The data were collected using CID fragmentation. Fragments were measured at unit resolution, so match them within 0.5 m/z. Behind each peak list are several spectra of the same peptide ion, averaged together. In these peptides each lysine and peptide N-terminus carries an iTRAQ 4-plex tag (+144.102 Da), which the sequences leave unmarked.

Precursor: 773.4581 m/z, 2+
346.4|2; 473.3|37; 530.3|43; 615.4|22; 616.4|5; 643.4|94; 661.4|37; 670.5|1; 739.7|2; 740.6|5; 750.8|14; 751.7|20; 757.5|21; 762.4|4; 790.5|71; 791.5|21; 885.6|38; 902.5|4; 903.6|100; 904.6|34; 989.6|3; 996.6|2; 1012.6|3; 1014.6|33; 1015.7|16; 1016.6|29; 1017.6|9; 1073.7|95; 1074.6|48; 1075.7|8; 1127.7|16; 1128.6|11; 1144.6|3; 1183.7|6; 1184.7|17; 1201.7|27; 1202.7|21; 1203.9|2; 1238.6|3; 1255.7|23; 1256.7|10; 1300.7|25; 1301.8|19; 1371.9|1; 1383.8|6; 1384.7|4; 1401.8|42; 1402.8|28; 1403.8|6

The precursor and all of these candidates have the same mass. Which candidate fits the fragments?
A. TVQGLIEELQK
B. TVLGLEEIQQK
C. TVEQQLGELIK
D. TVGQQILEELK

A = TVQGLIEELQK. Matches among the b and y ions: 14 for A, 5 for B, 3 for C and 6 for D.

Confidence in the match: secure
Fragment annotation:
* 473.3 = b3
* 530.3 = b4
* 615.4 = a5
* 643.4 = b5
* 661.4 = y4
* 790.5 = y5
* 791.5 = y5 13C
* 885.6 = b7
* 903.6 = y6
* 904.6 = y6 13C
* 996.6 = b8-H2O
* 1014.6 = b8
* 1015.7 = b8 13C
* 1016.6 = y7
* 1017.6 = y7 13C
* 1073.7 = y8
* 1074.6 = y8 13C
* 1127.7 = b9
* 1128.6 = b9 13C
* 1183.7 = y9-H2O
* 1184.7 = y9-NH3
* 1201.7 = y9
* 1202.7 = y9 13C
* 1238.6 = b10-NH3
* 1255.7 = b10
* 1256.7 = b10 13C
* 1300.7 = y10
* 1301.8 = y10 13C